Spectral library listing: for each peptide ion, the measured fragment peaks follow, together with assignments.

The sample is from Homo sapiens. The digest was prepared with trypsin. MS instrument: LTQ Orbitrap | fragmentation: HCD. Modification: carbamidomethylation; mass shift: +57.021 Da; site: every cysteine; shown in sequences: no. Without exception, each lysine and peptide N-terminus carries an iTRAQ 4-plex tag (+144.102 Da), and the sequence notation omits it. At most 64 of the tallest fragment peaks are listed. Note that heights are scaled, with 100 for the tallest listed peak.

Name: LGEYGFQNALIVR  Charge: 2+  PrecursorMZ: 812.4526
101.088 12
103.054 17
110.071 13
112.087 7 imm(R-NH3)
120.081 42 imm(F)
129.065 4
129.102 5
130.065 11
130.097 7
132.081 10
136.076 11 imm(Y)
139.086 4
140.081 5
141.102 6
142.097 7
145.108 22 whole tag
145.113 6
158.092 12 y1-NH3
163.119 5
167.081 6
167.093 11
175.119 41 y1
181.060 4
181.097 4
183.149 5
185.092 3
194.128 4
195.112 4
199.107 5
213.086 4
226.082 5
227.102 5
230.197 6 a1
252.098 4
254.161 5
257.161 4 y2-NH3
258.193 15 b1
272.172 24
274.187 10 y2
282.144 3
291.215 27
378.247 4
387.272 14 y3
388.268 16
402.247 5
416.263 46 a3
427.787 4
444.258 100 b3
460.233 4
467.311 3
475.299 10
500.355 11 y4
563.281 5
571.392 11 y5
579.327 11 a4
607.322 15 b4
664.342 22 b5
685.437 9 y6
784.415 4
803.951 4
804.443 5
814.498 7
1017.582 5 y9
1018.588 8
Certainty: 0.99

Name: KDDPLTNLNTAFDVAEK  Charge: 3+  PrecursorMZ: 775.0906
101.088 10
103.054 14
110.071 14
120.081 37 imm(F)
125.071 6
127.050 6
129.066 7
129.102 6
130.065 12
132.081 12
136.076 13
141.102 11
145.108 21
145.114 5
155.081 6
159.092 6
167.093 14
169.097 6
169.133 6
171.077 6
173.533 7
175.118 12
181.061 7
183.113 6
183.149 16 internal-PL-CO
185.092 5
197.129 6
211.144 8 internal-PL
216.098 5 internal-TN
216.146 6
246.194 6
266.674 17 b2++
291.216 73 y1
294.182 9
301.200 6
315.182 14 b3-H2O++
324.187 41 b3++
345.225 8
348.236 6
362.253 7
378.248 5
388.268 18
402.250 26 y2-H2O
404.299 11
420.262 22 y2
426.234 6 internal-PLTN
429.256 7 b5++
448.231 11
461.246 6
470.774 8 b6-H2O++
471.275 9 b6-H2O++ isotope
491.298 48 y3
527.795 7 b7-H2O++
532.340 10 b2
536.800 17 b7++
590.366 22 y4
600.345 14
629.358 5 b3-H2O
647.366 100 b3
650.365 7 b9++
662.327 6
691.881 6 b10-H2O++
705.394 17 y5
852.461 7 y6
Certainty: 0.99